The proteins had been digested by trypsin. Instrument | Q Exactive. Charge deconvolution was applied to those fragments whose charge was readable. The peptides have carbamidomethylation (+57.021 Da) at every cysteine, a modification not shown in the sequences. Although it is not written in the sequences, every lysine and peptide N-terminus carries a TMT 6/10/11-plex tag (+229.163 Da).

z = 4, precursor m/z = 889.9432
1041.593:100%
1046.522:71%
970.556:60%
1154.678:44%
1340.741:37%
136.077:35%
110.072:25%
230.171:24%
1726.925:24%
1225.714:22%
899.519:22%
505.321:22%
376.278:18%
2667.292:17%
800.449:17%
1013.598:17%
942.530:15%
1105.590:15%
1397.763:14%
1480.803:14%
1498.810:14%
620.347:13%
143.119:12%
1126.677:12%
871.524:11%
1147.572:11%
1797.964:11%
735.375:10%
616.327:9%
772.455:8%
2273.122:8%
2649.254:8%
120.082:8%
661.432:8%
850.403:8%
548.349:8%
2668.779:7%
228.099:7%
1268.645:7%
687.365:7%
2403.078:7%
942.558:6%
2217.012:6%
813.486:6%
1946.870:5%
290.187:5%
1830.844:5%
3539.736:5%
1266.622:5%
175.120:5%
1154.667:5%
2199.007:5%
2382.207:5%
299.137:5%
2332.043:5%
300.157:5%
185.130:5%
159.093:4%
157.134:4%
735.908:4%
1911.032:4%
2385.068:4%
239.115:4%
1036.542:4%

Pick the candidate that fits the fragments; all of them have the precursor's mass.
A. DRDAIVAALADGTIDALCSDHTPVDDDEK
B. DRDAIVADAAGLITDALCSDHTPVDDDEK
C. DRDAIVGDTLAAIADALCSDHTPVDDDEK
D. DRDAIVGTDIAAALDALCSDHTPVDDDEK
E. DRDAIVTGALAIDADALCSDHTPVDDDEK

Candidate A. Count the b and y ions that match: 26 for A, 18 for B, 16 for C, 17 for D and 16 for E.

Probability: 0.99
Assigned peaks: immonium H (110.072) | int(AI-CO) (157.134) | int(AI) (185.130) | tag ion (230.171) | int(HT) (239.115) | b3-NH3 2+ (300.157) | y1 (376.278) | y2 (505.321) | b3 (616.327) | y3 (620.347) | b4 (687.365) | y4 (735.375) | a5 (772.455) | b5 (800.449) | y5 (850.403) | a6 (871.524) | b6 (899.519) | a7 (942.558) | b7 (970.556) | a8 (1013.598) | b8 (1041.593) | y7 (1046.522) | a9 (1126.677) | y8 (1147.572) | b9 (1154.678) | b10 (1225.714) | y9-H2O (1266.622) | b11 (1340.741) | b12 (1397.763) | b13-H2O (1480.803) | b13 (1498.810) | b15 (1726.925) | b16 (1797.964) | y14 (1830.844) | b17 (1911.032) | y18-H2O (2199.007) | y18 (2217.012) | b20 (2273.122) | y19 (2332.043) | y20-H2O (2385.068) | y20 (2403.078)